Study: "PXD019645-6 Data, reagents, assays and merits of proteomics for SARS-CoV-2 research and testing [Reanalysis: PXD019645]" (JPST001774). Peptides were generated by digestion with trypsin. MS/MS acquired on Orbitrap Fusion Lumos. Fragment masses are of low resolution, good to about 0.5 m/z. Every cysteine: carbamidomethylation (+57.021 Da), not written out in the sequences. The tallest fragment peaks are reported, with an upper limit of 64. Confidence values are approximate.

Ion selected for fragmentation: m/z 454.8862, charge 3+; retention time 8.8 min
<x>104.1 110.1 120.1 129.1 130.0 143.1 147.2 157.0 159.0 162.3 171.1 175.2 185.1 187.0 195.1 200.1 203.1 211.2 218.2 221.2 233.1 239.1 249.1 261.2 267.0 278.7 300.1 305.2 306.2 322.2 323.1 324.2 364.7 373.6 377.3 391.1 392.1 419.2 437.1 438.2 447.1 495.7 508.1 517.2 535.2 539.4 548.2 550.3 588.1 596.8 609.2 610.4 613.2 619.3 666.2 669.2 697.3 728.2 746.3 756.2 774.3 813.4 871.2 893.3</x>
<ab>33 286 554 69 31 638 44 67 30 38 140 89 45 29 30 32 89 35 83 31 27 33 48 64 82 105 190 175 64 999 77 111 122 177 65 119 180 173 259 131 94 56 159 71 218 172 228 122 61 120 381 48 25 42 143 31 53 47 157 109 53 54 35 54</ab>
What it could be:
  GLPSDFHTADFR [high, 99%]
Modified residues: none | Error: +0.3 ppm | Share of listed intensity explained: 65% | Cleavages seen: 9 of 11 | Stretches of unproven order: G1-L2, S4-D5
Matched peaks: 322.2 -> y(2); 143.1 -> a(2); 120.1 -> Imm-F; 609.2 -> y(5); 110.1 -> Imm-H; 437.1 -> y(3); 548.2 -> y(9)++; 300.1 -> b(6)-H2O++; 373.6 -> y(6)++; 305.2 -> y(5)++; 419.2 -> y(3)-H2O or b(8)-H2O++; 539.4 -> y(9)-H2O++; 508.1 -> y(4); 746.3 -> y(6); 171.1 -> b(2); 364.7 -> y(6)-H2O++; 596.8 -> y(10)++; 447.1 -> y(7)++; 175.2 -> y(1); 157.0 -> y(1)-H2O; 893.3 -> y(7); 610.4 -> y(5) isotope